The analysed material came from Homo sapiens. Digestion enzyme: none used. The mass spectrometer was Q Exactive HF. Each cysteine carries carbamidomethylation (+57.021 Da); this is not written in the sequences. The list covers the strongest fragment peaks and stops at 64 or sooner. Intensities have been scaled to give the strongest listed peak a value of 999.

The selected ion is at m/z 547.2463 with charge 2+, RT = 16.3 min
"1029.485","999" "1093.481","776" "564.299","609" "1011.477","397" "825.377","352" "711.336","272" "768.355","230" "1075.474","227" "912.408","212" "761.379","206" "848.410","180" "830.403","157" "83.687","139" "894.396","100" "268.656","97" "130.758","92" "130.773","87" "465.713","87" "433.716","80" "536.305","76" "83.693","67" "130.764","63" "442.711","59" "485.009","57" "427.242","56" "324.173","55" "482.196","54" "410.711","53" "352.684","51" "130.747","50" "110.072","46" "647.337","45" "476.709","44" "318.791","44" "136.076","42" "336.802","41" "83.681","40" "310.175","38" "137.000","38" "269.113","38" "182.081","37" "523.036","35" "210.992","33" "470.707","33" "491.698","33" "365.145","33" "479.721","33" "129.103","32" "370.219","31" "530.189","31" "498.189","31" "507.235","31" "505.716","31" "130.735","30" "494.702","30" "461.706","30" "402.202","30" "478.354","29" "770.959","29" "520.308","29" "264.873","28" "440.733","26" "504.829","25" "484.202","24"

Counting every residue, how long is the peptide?
It contains 10 residues.

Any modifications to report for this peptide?
Yes. The peptide carries the following: oxidation on M6.

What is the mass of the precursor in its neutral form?
Using (m/z − 1.00728) × 2, the mass is 1092.478 Da.

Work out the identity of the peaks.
{"110.072": "imm. H", "136.076": "imm. Y", "182.081": "y1", "269.113": "y2", "365.145": "y4-18", "370.219": "b3", "427.242": "b4", "530.189": "y5", "536.305": "a5", "564.299": "b5", "647.337": "b6-64", "711.336": "b6", "761.379": "b8-64", "768.355": "b7", "825.377": "b8", "848.410": "b9-64", "894.396": "b9-18", "912.408": "b9", "1093.481": "parent"}

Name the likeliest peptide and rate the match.
  RVNGHM[+15.9949]GGSY (confidence 0.99)

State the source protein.
Ceramide synthase 5 (CERS5, Q8N5B7), residues 379 to 388.

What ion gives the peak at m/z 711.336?
It is b6 at m/z 711.336: the first 6 residues (RVNGHM), charge 1+.